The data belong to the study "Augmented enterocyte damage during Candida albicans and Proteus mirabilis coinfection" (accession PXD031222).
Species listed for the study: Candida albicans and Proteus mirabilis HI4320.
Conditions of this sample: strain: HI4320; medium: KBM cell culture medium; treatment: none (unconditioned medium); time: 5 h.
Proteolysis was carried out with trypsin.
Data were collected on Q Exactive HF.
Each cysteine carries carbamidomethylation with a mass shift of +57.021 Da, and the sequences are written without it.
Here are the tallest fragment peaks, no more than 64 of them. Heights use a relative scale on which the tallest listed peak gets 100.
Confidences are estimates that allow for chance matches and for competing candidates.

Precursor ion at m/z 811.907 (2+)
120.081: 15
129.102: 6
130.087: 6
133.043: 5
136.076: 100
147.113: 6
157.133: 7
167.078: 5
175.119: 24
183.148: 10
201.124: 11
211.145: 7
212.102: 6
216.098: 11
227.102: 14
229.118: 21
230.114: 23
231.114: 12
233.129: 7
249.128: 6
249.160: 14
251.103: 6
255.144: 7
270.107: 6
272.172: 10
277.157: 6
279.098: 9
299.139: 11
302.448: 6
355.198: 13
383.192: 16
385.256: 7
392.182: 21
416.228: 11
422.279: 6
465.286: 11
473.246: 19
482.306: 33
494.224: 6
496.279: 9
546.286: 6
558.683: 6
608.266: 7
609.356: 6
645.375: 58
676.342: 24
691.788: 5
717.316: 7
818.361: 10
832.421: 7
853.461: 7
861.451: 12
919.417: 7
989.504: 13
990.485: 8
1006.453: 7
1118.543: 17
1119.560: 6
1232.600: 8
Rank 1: IDYLEQTDYPPLR
P(correct): 0.65
Other contenders: IDYLEQTDYPPIR (0.30)
These differ only by I and L, which have the same mass.
Measured neutral mass: 1621.799 Da
Explained peaks, taking the likeliest candidate:
136.076 Y immonium
175.119 y1
183.148 internal PL-28
201.124 a2
211.145 internal PL
212.102 internal QT-18
229.118 b2
230.114 internal QT
249.160 internal YL-28
251.103 internal DY-28
277.157 internal YL
279.098 internal DY
385.256 y3
392.182 b3
465.286 y4-17
482.306 y4
645.375 y5
861.451 y7
989.504 y8
1118.543 y9